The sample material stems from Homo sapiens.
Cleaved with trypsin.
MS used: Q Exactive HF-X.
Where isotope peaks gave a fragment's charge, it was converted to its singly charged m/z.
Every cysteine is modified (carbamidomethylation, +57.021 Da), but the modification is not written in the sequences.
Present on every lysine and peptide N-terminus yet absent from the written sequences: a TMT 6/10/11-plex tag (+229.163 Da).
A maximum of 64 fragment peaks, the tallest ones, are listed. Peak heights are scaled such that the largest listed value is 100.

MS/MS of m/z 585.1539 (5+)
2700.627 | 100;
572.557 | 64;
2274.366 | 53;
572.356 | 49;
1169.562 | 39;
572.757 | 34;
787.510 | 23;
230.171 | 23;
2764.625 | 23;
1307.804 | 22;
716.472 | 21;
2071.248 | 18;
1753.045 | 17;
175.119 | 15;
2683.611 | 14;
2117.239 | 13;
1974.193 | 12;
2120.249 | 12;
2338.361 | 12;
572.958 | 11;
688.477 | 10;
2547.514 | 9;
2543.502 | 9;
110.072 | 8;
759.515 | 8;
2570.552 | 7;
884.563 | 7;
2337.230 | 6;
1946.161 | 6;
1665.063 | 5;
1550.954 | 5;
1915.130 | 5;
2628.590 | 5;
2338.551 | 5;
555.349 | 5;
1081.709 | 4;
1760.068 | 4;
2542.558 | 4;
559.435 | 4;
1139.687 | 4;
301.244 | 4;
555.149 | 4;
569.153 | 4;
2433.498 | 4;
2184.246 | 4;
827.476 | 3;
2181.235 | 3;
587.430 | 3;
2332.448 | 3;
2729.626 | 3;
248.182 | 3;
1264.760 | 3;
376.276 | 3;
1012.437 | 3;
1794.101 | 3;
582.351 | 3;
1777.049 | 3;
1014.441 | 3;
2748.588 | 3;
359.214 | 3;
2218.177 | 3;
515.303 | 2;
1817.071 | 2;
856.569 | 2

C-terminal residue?
Arginine, written R.

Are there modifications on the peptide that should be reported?
Yes, the following: oxidation on M6.

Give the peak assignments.
110.07 (Imm-H); 175.12 (y1); 230.17 (whole tag); 559.44 (a1); 572.36 (precursor-CH4SO^5); 572.56 (precursor-CH4SO^5 iso1); 572.76 (precursor-CH4SO^5 iso2); 572.96 (precursor-CH4SO^5 iso3); 587.43 (b1); 688.48 (a2); 716.47 (b2); 759.52 (a3); 787.51 (b3); 856.57 (a4); 884.56 (b4); 1081.71 (y7); 1307.80 (y9); 1550.95 (b8-CH4SO); 1665.06 (y10); 1777.05 (b10-CH4SO); 1794.10 (y11); 1974.19 (y13-CH4SO); 2071.25 (y14-CH4SO); 2117.24 (y14-H2O); 2332.45 (b13-CH4SO); 2433.50 (b14-CH4SO); 2570.55 (b15-CH4SO); 2729.63 (b16-H2O)

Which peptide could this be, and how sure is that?
1) KEAPPM[Oxidation]EKPEVVKTHLR (prob. 0.99)